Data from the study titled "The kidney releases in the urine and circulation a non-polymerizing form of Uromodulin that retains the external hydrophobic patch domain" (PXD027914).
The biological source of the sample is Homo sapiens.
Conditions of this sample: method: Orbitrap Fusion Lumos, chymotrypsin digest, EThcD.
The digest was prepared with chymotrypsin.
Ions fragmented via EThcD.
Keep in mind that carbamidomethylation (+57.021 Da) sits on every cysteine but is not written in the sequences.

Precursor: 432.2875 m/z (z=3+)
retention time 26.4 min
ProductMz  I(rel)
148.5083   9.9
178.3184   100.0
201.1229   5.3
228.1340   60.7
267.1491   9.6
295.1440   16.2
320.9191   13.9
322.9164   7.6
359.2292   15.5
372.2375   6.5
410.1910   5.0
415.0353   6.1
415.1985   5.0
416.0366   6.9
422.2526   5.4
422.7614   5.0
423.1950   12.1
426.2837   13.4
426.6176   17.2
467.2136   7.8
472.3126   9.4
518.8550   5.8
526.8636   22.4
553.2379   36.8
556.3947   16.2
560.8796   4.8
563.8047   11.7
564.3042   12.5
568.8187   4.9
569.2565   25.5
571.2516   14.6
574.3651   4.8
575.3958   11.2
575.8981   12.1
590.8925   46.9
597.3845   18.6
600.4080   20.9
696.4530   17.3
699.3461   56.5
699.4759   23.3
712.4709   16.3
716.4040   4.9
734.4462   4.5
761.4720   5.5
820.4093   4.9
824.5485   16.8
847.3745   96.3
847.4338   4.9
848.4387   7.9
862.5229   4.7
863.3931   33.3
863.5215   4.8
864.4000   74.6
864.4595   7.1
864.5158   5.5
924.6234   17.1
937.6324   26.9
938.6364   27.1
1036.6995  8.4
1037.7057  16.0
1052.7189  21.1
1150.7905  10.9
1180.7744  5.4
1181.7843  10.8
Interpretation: EIVIKVKPKQL
ID confidence: 0.99
Monoisotopic mass: 1293.8384 Da; Error: +1.7 ppm; Intensity explained: 36%; Bond coverage: 8 of 10; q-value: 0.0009; Protein: Inter-alpha-trypsin inhibitor heavy chain H1 (ITIH1, P19827); Position in protein: 176-186; Neutral mass: 1293.841 Da; Residues the ladder does not order: K7-P8, K9-Q10
What each peak is:
590.89	c10^2
938.64	z8+H
937.63	z8
699.48	c6
526.86	y9^2
1052.72	y9
600.41	c5
597.38	z5
696.45	z6
426.62	prec-H2O^3 isotope
924.62	c8
824.55	z7
712.47	y6
1037.71	z9+H
359.23	c3
426.28	prec-H2O^3
575.90	z10^2 isotope
575.40	z10^2
1150.79	z10+H
472.31	c4
1036.70	z9
372.24	z3
518.86	z9^2
1180.77	c10